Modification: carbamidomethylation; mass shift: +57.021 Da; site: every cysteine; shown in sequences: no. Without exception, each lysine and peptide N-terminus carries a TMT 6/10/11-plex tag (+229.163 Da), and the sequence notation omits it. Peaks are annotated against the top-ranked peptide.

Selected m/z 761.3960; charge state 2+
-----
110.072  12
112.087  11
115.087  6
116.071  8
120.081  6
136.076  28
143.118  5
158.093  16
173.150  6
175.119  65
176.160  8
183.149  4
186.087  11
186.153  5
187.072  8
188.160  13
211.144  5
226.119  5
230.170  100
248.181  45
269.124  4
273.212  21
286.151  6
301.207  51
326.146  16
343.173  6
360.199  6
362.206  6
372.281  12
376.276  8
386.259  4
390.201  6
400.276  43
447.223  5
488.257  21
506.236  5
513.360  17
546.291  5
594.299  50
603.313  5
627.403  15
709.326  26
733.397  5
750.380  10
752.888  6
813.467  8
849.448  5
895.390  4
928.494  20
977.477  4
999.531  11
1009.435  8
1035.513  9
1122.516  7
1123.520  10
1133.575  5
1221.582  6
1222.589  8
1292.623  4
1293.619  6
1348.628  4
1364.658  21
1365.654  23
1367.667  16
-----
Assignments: 175.119 (y1+); 360.199 (y3+); 594.299 (y5+); 709.326 (y6+); 895.390 (y8+); 1009.435 (y9+); 1122.516 (y10+); 1221.582 (y11+); 301.207 (b1+); 400.276 (b2+); 513.360 (b3+); 627.403 (b4+); 813.467 (b6+); 928.494 (b7+); 999.531 (b8+); 158.093 (y1-NH3+); 286.151 (y2-NH3+); 343.173 (y3-NH3+); 506.236 (y4-NH3+); 273.212 (a1+); 372.281 (a2+); 752.888 (precursor-NH3++); 186.087 (NA internal); 187.072 (AD internal); 112.087 (imm. R-NH3); 136.076 (imm. Y); 230.170 (whole tag); 1222.589 (y11+ 13C)
Top hit: AVINADDAYGQR 99%
PTMs: only the fixed ones; Molecular formula: C62[13C]4H105N18[15N]O22; Calculated monoisotopic mass: 1520.7786 Da; Precursor neutral mass: 1520.777 Da; Order taken from the database: A5-D6, G10-Q11

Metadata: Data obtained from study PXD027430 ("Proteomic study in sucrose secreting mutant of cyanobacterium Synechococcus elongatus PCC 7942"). Organism(s): Synechococcus elongatus PCC 7942 = FACHB-805. Experimental condition: strain: PCC 7942. Protein cleavage by trypsin. The mass spectrometer used for acquisition was Q Exactive HF.